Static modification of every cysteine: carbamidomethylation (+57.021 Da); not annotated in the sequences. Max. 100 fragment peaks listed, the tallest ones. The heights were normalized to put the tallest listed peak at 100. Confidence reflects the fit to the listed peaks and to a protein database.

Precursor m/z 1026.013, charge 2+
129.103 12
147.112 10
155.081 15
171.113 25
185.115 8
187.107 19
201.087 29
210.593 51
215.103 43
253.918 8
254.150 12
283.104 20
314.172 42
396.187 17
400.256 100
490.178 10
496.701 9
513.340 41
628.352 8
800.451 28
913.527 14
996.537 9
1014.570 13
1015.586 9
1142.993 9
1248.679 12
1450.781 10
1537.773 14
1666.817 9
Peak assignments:
* 129.103 = y1-H2O
* 147.112 = y1
* 155.081 = PG internal
* 171.113 = VA internal
* 187.107 = a2
* 201.087 = AE internal
* 215.103 = b2
* 254.150 = PGV internal
* 314.172 = b3
* 400.256 = y4
* 513.340 = y5
* 800.451 = y8
* 913.527 = y9
* 1014.570 = y10
* 1248.679 = y12
* 1537.773 = y15
* 1666.817 = y16
Assignment: VDVAESDSSFTITADLPGVK (very strong, 99%)
Mods: none; Formula: C89H143N21O34; Organism: Cupriavidus necator; Observed mass: 2050.011 Da; Order not shown by the fragments: V1-D2, S6-S8, S9-F10, T13-D15, P17-V19

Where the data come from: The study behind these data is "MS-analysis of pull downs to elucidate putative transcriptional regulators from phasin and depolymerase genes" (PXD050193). Sample source (organism): Cupriavidus necator H16. Peptides were generated by digestion with trypsin. Instrument of acquisition: Q Exactive HF. Fragment peaks have been charge-reduced to 1+ wherever their charge could be determined.